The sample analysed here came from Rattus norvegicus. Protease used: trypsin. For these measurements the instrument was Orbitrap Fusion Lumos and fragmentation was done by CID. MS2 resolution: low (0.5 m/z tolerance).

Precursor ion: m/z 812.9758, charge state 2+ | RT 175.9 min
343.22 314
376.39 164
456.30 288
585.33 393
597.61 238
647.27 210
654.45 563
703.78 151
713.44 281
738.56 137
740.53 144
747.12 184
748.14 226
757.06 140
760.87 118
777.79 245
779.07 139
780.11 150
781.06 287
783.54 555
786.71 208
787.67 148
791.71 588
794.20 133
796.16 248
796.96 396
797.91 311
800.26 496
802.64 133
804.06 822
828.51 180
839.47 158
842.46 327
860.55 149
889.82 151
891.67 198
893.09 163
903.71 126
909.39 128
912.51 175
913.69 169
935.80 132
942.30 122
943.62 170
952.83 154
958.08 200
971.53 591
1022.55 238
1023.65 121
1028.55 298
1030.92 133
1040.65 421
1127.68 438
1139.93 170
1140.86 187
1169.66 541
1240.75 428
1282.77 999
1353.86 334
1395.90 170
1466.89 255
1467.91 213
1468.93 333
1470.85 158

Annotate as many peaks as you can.
| m/z | ion |
|---|---|
| 654.45 | y6+ |
| 783.54 | y7+ +E |
| 912.51 | y8+ +E |
| 1040.65 | y9+ +Q |
| 1169.66 | y10+ +E |
| 1282.77 | y11+ +L |
| 343.22 | b1+ +(+229.16)-I |
| 456.30 | b2+ +L |
| 713.44 | b4+ +EQ |
| 842.46 | b5+ +E |
| 971.53 | b6+ +E |
| 1028.55 | b7+ +G |
| 1127.68 | b8+ +V |
| 1240.75 | b9+ +L |
| 1353.86 | b10+ +L |
| 1022.55 | y9-H2O+ |
| 585.33 | b3+ or y10++ |
| 804.06 | parent-H2O++ |
| 1023.65 | y9-H2O+ iso1 |

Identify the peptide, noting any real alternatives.
(+229.16)-ILEQEEGVLLPR, probability 99%

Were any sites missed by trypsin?
None.